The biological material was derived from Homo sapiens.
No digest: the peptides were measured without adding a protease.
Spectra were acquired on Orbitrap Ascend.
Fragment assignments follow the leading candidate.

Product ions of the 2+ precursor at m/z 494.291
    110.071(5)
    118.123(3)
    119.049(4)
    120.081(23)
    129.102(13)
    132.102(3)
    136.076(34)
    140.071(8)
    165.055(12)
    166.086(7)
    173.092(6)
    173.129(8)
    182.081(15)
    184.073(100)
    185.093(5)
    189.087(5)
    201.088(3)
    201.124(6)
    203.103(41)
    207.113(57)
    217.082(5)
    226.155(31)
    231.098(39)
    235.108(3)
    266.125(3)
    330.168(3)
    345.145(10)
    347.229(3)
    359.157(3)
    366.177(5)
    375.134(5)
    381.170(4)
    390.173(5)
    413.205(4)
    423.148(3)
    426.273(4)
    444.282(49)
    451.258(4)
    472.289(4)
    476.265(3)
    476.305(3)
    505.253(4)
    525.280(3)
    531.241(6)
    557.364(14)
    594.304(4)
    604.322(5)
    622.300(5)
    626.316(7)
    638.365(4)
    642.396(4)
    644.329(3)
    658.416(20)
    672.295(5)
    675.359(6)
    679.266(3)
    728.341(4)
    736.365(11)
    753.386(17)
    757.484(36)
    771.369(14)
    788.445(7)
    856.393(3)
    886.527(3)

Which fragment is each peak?
132.10 -> y1 +I, 347.23 -> y3 +KS, 444.28 -> y4 +P, 557.36 -> y5 +L, 658.42 -> y6 +T, 757.48 -> y7 +V, 886.53 -> y8 +E, 231.10 -> b2 +TE, 330.17 -> b3 +V, 201.12 -> y2-H2O, 426.27 -> y4-H2O, 413.21 -> b4-H2O, 203.10 -> a2

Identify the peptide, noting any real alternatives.
TEVTLPKSI
How sure: very strong, 99%
Other candidates: -

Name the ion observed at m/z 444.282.
m/z 444.282: y4, the last 4 residues (PKSI), charge 1+.